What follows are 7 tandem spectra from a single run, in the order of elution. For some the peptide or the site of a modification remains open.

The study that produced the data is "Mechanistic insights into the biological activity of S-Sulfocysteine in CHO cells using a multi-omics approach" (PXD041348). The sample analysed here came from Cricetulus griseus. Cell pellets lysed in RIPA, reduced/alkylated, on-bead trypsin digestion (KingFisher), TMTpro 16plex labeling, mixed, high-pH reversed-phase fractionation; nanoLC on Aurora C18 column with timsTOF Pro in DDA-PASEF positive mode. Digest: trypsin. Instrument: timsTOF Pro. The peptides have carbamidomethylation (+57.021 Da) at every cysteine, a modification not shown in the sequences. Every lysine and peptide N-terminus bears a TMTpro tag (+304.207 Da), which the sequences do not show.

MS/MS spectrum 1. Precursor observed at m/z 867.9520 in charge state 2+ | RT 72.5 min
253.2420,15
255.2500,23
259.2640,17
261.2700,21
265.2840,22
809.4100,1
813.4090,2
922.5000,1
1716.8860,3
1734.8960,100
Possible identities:
#1 GCTSVICSDK	60%
#2 other	40%
Fragment ions:
b5	809.4100
y4	813.4090
b6	922.5000
precursor	1734.8960

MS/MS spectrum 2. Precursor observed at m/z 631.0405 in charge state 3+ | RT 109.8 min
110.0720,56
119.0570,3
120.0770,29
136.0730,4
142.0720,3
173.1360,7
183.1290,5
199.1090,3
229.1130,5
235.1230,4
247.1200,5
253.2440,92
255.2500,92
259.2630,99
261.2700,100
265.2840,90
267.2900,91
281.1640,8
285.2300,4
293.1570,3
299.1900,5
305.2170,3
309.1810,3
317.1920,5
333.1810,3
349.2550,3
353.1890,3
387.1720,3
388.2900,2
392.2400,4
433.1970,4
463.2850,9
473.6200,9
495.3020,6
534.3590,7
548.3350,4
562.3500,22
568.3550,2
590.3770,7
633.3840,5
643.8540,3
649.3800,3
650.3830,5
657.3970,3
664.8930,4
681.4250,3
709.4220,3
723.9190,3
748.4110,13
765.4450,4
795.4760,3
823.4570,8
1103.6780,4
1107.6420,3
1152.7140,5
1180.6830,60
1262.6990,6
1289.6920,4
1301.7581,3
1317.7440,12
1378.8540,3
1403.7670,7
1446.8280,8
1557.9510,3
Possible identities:
#1 SAVADKHELLSL	45%
#2 other	55%
Fragment ions:
imm(H)	110.0720
b1	392.2400
b2	463.2850
a3	534.3590
b3	562.3500
b4	633.3840
b7-H2O^2+	650.3830
b8^2+	723.9190
b5	748.4110
b8	1446.8280

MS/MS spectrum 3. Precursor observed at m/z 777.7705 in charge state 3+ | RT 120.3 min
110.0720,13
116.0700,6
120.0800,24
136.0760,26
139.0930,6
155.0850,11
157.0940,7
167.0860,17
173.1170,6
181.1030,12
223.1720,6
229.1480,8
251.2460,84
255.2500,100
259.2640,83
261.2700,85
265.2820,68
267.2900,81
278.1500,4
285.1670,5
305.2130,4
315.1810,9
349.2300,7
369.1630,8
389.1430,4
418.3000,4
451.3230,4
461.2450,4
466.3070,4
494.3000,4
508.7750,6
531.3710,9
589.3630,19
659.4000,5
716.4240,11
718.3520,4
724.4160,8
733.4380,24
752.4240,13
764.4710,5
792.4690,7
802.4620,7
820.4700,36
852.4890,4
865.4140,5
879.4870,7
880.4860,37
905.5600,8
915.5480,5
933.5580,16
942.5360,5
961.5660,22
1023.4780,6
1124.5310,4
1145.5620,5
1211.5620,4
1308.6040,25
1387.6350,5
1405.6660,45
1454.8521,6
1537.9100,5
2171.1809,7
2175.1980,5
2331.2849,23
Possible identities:
#1 PGSLGPELLFHDGQQK	60%
#2 other	40%
Fragment ions:
imm(H)	110.0720
imm(F)	120.0800
intact tag	305.2130
y1	451.3230
y6^2+	508.7750
b4	659.4000
b5	716.4240
y4	764.4710
y5	879.4870
b7	942.5360
precursor	2331.2849

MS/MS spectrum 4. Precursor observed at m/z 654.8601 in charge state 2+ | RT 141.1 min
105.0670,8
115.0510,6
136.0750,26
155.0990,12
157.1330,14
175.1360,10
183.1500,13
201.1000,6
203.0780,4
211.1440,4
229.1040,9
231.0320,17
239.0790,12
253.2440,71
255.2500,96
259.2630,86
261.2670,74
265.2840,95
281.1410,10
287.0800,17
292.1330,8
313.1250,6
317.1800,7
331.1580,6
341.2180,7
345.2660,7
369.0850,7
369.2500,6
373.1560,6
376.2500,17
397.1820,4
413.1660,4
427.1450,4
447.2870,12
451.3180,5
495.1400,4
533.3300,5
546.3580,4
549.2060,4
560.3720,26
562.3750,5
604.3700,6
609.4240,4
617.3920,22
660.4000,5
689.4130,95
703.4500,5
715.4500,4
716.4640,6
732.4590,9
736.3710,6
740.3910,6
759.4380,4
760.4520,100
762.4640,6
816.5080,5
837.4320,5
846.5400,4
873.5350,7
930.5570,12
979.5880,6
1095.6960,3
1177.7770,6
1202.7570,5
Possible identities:
#1 AALEALGSCL	99%
Monoisotopic mass: 1307.7080 Da
Bond coverage: 8 of 9
Order not shown by the fragments: C9-L10
Fragment ions:
y2	292.1330
b1	376.2500
b2	447.2870
b3	560.3720
b4	689.4130
a5	732.4590
b5	760.4520
b6	873.5350
b7	930.5570

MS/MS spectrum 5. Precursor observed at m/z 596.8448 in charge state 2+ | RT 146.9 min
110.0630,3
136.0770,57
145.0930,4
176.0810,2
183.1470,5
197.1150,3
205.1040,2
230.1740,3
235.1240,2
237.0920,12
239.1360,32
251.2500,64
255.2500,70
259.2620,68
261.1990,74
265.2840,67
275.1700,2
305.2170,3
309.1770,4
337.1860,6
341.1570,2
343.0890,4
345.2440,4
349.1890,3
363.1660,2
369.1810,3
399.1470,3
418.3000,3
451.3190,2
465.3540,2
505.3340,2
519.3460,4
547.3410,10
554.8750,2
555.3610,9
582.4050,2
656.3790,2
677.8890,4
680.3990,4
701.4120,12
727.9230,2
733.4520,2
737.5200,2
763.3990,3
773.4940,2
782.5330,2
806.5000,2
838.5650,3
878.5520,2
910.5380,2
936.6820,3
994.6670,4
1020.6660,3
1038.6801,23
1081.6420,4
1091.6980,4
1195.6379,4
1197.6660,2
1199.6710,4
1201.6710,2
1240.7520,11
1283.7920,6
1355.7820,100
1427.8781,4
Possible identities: not identified

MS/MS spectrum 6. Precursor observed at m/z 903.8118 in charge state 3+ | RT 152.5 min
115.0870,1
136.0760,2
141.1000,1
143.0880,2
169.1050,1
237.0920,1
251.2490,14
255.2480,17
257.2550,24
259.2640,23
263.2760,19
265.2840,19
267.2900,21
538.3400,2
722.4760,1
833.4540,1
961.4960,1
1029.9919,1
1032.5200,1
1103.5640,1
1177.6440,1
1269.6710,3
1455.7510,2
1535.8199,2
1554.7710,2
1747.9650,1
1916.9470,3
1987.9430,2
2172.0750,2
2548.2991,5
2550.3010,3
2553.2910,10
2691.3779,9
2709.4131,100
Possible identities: none found

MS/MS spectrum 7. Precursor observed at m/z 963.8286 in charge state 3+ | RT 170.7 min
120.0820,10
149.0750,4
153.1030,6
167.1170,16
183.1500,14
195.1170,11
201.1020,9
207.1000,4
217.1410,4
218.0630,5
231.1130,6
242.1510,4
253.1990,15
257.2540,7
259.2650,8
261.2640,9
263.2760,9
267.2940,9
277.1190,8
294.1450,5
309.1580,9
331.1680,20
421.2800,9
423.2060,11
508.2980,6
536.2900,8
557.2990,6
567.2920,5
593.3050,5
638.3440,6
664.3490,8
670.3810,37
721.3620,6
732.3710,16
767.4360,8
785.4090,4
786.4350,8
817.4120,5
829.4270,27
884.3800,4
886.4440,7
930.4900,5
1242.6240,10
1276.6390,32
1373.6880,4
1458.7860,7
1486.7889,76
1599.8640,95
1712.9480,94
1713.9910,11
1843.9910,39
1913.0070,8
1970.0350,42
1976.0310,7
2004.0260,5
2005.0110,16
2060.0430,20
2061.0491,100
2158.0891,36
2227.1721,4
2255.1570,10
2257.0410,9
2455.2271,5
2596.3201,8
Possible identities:
#1 DHLPPPGEEPLILMCGPPPMIQF	99%
Monoisotopic mass: 2888.4600 Da
Bond coverage: 14 of 22
Order not shown by the fragments: D1-H2, P5-E9, P19-I21, Q22-F23
Fragment ions:
imm(F)	120.0820
internal-IQ	242.1510
y2-NH3	277.1190
y2	294.1450
internal-PPPM	423.2060
internal-PPPMI	536.2900
b2	557.2990
internal-PPMIQ	567.2920
internal-PPPMIQ	664.3490
b3	670.3810
y6	732.3710
b4	767.4360
y7	829.4270
y8	886.4440
b9	1276.6390
b10	1373.6880
a11	1458.7860
b11	1486.7889
b12	1599.8640
b13	1712.9480
b14	1843.9910
a15	1976.0310
b15	2004.0260
b16	2061.0491
b17	2158.0891
b18	2255.1570
b21	2596.3201